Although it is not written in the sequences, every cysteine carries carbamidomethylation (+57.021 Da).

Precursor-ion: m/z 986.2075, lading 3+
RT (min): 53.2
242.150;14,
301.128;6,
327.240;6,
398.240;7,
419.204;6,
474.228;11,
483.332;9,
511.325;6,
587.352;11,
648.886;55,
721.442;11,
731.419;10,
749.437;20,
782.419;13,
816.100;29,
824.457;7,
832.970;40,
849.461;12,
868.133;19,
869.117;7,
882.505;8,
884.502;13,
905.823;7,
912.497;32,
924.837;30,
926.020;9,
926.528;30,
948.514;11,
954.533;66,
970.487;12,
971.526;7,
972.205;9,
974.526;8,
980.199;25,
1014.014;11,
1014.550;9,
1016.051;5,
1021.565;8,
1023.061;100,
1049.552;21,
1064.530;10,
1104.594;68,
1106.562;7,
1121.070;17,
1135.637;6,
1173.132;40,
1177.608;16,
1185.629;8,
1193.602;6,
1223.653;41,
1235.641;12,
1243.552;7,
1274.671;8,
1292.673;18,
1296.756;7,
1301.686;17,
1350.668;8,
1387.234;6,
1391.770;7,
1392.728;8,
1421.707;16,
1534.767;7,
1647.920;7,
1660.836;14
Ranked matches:
1. LAGLGVTHYHGSVPGVDTLRPLELLGER (secure, 99%)
Elemental formula: C132H214N38O39; Protein match: Monooxygenase (FRAAL3435, Q0RK79); Observed mass: 2955.601 Da; Residues the ladder does not order: G5-V6, P14-D17, T18-R20, P21-E23, L24-E27
Labelled peaks: y19 2+ (1023.061); y20 2+ (1104.594); y18 2+ (954.533); y11 2+ (648.886); y22 2+ (1223.653); y15 2+ (832.970); y21 2+ (1173.132); b9 (912.497); y8 (926.528); y26 3+ (924.837); precursor-H2O 3+ (980.199); b10 (1049.552); b8 (749.437); b13 (1292.673); y24 2+ (1301.686); b3 (242.150); b17 (1660.836); a9 (884.502); y5 (587.352); y27 3+ (948.514); b8-H2O (731.419); y17 2+ (926.020); a6 (483.332); y19-NH3 2+ (1014.550); a10 (1021.565); b23 2+ (1185.629); b13-H2O (1274.671); y16 2+ (882.505); y15-NH3 2+ (824.457); b27 2+ (1391.770); y15-NH3 (1647.920); y25 3+ (905.823); y11 (1296.756); b11 (1106.562); int(HY) (301.128); b6 (511.325); b12 (1193.602); b20 2+ (1016.051)

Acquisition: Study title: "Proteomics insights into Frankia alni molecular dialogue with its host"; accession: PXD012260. The analysed material came from Frankia alni ACN14a. Sample conditions: strain: ACN14a. Proteolysis was carried out with trypsin. The spectra were recorded on Q Exactive.